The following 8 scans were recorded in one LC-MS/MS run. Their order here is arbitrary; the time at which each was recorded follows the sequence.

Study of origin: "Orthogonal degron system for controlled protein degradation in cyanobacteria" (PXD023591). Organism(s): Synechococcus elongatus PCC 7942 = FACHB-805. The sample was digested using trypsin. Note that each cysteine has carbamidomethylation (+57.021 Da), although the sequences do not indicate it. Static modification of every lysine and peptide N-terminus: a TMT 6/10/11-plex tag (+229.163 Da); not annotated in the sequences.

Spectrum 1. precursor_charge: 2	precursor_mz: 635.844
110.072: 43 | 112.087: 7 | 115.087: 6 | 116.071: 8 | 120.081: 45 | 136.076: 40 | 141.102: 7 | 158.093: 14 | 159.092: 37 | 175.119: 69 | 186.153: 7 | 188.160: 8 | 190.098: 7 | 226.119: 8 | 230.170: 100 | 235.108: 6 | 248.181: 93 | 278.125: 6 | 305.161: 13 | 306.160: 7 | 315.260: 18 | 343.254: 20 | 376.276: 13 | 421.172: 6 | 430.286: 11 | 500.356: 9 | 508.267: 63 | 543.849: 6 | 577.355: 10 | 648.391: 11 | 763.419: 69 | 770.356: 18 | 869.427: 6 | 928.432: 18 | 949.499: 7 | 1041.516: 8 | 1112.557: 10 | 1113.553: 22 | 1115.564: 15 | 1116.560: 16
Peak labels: 230.17 whole tag, 763.42 b5, 175.12 y1, 508.27 y3, 120.08 Imm-F, 159.09 Imm-W, 343.25 b1, 315.26 a1, 928.43 y7, 158.09 y1-NH3, 305.16 y2-NH3, 648.39 b4, 430.29 b2, 577.36 b3, 112.09 Imm-R-NH3, 949.50 b6, 421.17 int(SFAD), 235.11 int(SF)
Putative peptide: ISFADWFR [0.99]
Elution time: 86.9 minutes

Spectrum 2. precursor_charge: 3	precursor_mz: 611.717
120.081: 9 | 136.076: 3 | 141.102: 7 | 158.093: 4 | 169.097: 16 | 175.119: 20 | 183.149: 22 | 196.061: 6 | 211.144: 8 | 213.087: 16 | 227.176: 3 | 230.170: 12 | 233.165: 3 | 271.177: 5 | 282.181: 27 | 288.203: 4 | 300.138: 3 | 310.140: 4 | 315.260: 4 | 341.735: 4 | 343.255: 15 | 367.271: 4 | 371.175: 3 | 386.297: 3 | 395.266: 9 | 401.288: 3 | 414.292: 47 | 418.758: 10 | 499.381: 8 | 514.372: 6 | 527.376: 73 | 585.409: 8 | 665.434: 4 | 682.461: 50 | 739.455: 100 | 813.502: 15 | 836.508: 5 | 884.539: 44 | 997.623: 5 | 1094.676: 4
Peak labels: 739.46 b5, 527.38 b3, 682.46 y6, 414.29 b2, 884.54 y8, 282.18 int(AIP), 183.15 int(IP-CO), 175.12 y1, 213.09 int(PD), 169.10 int(PA), 343.26 b1, 813.50 y7, 230.17 whole tag, 395.27 int(PALL), 585.41 y5, 211.14 int(IP), 499.38 a3, 141.10 int(PA-CO), 514.37 y4, 271.18 y2-NH3, 836.51 b6, 997.62 y9, 315.26 a1, 1094.68 y10, 665.43 y6-NH3, 341.74 y6^2, 288.20 y2, 158.09 y1-NH3, 310.14 int(PDP), 386.30 a2, 300.14 int(AMP), 401.29 y3, 371.18 int(AMPA), 227.18 int(LL)
Putative peptide: LAIPDPIAMPALLLR [0.99]
Elution time: 105.8 minutes

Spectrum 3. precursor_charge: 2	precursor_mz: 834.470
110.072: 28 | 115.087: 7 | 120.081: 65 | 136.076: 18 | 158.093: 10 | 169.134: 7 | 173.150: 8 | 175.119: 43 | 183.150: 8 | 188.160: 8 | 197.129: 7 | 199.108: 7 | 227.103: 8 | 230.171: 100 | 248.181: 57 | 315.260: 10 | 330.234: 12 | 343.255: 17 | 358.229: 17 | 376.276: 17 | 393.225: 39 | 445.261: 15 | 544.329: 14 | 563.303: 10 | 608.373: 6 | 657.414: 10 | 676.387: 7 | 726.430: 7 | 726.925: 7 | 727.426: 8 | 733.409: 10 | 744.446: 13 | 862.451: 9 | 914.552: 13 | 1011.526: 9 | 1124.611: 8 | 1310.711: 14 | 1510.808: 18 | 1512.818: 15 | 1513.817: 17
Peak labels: 230.17 whole tag, 120.08 Imm-F, 175.12 y1, 393.23 y3, 358.23 b1, 445.26 b2, 1310.71 y12, 544.33 b3, 914.55 b7, 744.45 b5, 330.23 a1, 657.41 b4, 158.09 y1-NH3, 1011.53 y9, 1124.61 y10, 727.43 b5-NH3, 726.43 b5-H2O
Putative peptide: QSVLSLGFVDAFR [0.99]
Elution time: 86.9 minutes

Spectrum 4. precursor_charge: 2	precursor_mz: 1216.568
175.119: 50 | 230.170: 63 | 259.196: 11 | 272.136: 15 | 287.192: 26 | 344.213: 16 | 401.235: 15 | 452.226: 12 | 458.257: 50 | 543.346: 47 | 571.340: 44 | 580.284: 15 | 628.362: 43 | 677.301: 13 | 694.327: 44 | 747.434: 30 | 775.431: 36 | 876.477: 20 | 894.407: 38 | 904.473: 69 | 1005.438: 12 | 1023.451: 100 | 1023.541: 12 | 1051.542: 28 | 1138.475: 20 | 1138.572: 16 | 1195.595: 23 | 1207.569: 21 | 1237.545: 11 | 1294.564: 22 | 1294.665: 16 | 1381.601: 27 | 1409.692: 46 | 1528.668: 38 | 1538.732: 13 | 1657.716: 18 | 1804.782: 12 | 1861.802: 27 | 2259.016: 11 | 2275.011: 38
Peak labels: 1023.45 y8, 904.47 b8, 230.17 whole tag, 175.12 y1, 458.26 b4, 543.35 a5, 1409.69 b13, 694.33 y5, 571.34 b5, 628.36 b6, 894.41 y7, 1528.67 y13, 775.43 b7, 747.43 a7, 1051.54 b9, 1861.80 y16, 1381.60 y12, 287.19 b1, 1195.60 b11, 1294.56 y11, 1207.57 precursor-H2O^2, 876.48 a8, 1138.48 y9, 1657.72 y14, 344.21 b2, 1138.57 b10, 1294.67 b12, 401.24 b3, 580.28 y4, 272.14 y2-NH3, 677.30 y5-NH3, 1538.73 b14, 452.23 y3, 1804.78 y15, 1005.44 y8-H2O, 1023.54 a9, 259.20 a1, 1237.55 y10
Putative peptide: GGGGLGFEFSGVDEAENQYNR [0.99]
Elution time: 68.2 minutes

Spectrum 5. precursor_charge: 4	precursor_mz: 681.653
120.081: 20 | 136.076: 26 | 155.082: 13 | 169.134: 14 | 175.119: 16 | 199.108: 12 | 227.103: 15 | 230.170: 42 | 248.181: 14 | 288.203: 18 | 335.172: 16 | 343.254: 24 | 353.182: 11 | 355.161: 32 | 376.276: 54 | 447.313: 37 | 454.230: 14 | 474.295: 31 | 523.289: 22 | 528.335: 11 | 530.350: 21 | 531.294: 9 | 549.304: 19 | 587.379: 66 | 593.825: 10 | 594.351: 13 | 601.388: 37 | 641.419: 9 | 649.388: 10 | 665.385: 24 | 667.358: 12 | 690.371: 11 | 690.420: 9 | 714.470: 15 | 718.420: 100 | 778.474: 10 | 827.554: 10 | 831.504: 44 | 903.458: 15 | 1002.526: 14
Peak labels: 718.42 b4, 587.38 b3, 376.28 y1, 831.50 b5, 230.17 whole tag, 447.31 y2, 601.39 y4-CH4SO, 355.16 int(PEQ), 474.30 b2, 665.39 y4, 343.25 b1, 530.35 y3-CH4SO, 549.30 int(PGPTPV), 714.47 y5-CH4SO, 227.10 int(PE), 454.23 int(VPEQ), 594.35 y3, 155.08 int(PG), 199.11 int(PT), 353.18 int(PGPT), 778.47 y5, 827.55 y6-CH4SO, 690.42 a4
Putative peptide: LMLMIPGPTPVPEQVLLAM(ox)AK [0.99]
Elution time: 105.0 minutes

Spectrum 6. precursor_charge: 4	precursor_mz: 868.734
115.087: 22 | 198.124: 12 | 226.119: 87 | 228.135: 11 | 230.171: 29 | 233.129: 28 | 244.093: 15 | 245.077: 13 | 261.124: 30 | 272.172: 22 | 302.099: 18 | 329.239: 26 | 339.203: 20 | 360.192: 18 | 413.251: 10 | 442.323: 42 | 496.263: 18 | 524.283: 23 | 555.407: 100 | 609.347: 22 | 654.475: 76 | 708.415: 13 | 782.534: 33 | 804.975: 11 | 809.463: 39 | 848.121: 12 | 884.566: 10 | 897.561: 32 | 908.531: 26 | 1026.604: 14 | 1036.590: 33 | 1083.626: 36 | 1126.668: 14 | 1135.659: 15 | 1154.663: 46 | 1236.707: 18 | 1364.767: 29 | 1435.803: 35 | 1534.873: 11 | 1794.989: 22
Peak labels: 555.41 b3, 226.12 int(PQ), 654.48 b4, 1154.66 b9, 442.32 b2, 809.46 y7, 1083.63 b8, 1435.80 y14, 782.53 b5, 1036.59 y9, 897.56 b6, 261.12 int(PY), 1364.77 y13, 230.17 whole tag, 233.13 int(PY-CO), 329.24 b1, 908.53 y8, 524.28 int(PQIGQ), 272.17 y2, 1794.99 y17, 609.35 y5, 339.20 int(PQI), 360.19 int(PYV), 302.10 int(DEG), 496.26 y4, 1236.71 y11, 244.09 int(QD), 1135.66 y10, 1026.60 b7, 1126.67 a9, 708.42 y6, 245.08 int(DE), 198.12 int(PQ-CO), 228.14 int(VQ), 1534.87 y15
Putative peptide: VLLVQDEGAPQIGQPYVAGATVQVTVLSHPR [0.99]
Elution time: 80.1 minutes

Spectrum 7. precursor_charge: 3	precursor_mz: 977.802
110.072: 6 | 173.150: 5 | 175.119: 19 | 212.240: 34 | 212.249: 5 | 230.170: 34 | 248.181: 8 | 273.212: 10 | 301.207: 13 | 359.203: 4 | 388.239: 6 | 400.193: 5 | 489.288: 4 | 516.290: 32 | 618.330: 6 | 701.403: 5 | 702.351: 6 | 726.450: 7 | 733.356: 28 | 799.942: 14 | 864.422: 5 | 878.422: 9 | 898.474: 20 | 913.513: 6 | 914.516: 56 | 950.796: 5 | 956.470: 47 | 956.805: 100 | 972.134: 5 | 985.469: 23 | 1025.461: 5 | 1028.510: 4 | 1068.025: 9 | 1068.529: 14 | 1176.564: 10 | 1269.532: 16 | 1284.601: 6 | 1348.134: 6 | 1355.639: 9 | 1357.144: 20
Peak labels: 956.81 precursor-CH4SO^3+i, 956.47 precursor-CH4SO^3, 230.17 whole tag, 516.29 y4, 733.36 b5, 985.47 b13^2, 898.47 y8-CH4SO, 175.12 y1, 1269.53 b9, 301.21 b1, 1176.56 y10, 273.21 a1, 878.42 b11^2, 618.33 b4, 702.35 y6, 388.24 b2, 701.40 int(DKEV), 1025.46 b7, 972.13 precursor-NH3^3, 400.19 y3-NH3, 489.29 b3
Putative peptide: ASTEDYEEDKEVDLM(ox)ADVNQR [0.99]
Elution time: 50.8 minutes

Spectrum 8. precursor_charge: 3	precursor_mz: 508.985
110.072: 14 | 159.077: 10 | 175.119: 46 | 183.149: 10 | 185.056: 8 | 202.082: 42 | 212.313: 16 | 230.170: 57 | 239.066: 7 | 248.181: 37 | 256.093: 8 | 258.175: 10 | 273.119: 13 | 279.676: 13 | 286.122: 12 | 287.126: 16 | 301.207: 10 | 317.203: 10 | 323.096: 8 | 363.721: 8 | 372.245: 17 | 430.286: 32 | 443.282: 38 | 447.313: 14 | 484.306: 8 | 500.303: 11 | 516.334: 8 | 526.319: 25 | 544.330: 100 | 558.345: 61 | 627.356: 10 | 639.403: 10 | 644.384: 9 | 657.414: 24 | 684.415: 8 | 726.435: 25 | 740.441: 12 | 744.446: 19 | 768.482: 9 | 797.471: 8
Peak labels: 558.35 b3, 230.17 whole tag, 175.12 y1, 430.29 b2, 740.44 y6-NH3, 627.36 y5-NH3, 317.20 b1, 258.18 y4^2, 768.48 b5, 644.38 y5, 484.31 y8^2
Putative peptide: SIQPLIEALRR [0.99]
Elution time: 60.7 minutes